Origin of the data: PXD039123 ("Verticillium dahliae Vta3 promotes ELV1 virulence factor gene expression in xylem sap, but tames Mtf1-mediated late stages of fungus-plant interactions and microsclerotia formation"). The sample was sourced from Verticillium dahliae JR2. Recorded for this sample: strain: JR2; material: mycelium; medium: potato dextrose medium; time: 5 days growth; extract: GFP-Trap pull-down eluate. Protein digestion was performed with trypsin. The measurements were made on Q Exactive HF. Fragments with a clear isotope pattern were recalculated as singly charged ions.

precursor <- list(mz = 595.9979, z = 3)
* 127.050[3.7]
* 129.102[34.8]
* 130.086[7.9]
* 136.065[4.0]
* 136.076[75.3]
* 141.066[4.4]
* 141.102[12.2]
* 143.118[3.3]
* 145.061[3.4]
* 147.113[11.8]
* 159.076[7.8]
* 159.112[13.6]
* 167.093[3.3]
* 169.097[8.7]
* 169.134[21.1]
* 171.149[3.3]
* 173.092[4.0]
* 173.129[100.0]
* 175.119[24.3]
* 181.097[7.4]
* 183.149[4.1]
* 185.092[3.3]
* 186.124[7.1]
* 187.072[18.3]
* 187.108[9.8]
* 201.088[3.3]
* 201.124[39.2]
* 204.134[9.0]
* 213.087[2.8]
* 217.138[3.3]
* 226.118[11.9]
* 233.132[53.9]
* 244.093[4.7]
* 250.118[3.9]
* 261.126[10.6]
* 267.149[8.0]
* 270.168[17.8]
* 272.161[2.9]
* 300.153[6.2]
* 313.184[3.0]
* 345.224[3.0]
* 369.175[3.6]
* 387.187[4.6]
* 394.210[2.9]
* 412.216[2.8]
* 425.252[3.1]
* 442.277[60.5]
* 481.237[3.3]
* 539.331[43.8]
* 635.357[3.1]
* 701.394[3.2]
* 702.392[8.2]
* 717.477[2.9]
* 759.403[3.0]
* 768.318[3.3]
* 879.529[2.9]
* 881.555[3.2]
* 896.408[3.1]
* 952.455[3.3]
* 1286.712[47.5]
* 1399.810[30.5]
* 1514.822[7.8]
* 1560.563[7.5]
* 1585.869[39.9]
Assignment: SIADLPAGSVVGTSSIRR
Confidence in the match: 0.90
Modified residues: none
Formula: C75H132N24O26
Calculated mass: 1784.9745 Da
Explained intensity: 39%
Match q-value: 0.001
Protein match: Porphobilinogen deaminase (BJF96_g6748, A0A2J8BZ59)
Residues: 135-152
Species: Verticillium dahliae
Precursor neutral mass: 1784.972 Da
Annotation:
mz,ion
173.129,a2
175.119,y1
201.124,b2
226.118,int(PAG)
272.161,b3
300.153,int(IAD)
369.175,b4-H2O
387.187,b4
412.216,int(PAGSV)
635.357,y13-NH3 2+
701.394,y6-H2O
702.392,y6-NH3
759.403,y7-NH3
1286.712,y13
1399.810,y14
1514.822,y15
1585.869,y16